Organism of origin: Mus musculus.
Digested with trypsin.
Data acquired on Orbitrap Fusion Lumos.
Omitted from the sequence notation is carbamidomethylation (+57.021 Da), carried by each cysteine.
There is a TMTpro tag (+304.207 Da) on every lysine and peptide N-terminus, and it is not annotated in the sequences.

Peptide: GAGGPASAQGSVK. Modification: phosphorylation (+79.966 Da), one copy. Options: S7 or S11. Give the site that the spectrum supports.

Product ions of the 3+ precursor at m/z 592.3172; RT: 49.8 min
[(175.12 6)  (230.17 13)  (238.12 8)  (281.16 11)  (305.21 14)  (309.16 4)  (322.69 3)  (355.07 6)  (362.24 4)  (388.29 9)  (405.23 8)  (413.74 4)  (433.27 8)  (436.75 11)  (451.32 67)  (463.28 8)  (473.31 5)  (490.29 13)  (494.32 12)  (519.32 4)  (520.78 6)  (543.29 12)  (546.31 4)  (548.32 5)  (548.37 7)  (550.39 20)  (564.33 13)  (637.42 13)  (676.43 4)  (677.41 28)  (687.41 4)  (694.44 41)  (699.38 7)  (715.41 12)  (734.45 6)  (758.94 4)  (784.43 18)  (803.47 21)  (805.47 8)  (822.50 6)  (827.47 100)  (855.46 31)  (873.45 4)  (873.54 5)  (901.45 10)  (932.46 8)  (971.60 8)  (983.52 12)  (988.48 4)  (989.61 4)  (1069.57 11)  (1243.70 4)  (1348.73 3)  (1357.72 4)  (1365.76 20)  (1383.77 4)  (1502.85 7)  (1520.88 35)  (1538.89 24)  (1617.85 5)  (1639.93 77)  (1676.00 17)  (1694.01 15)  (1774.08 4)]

The location is S7: GAGGPAS(ph)AQGSVK. Ion evidence (y3 at 637.42, y4 at 694.44 and y5 at 822.50) fits S7, not S11.

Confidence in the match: 99%
Ion assignments:
cleaved tag	305.21
b1	362.24
b2	433.27
y1	451.32
b3	490.29
y2	550.39
y3	637.42
y4-H2O	676.43
y4-NH3	677.41
a6	687.41
y4	694.44
b6	715.41
b7-H3PO4	784.43
y5-NH3	805.47
y5	822.50
b8-H3PO4	855.46
b9-H3PO4	983.52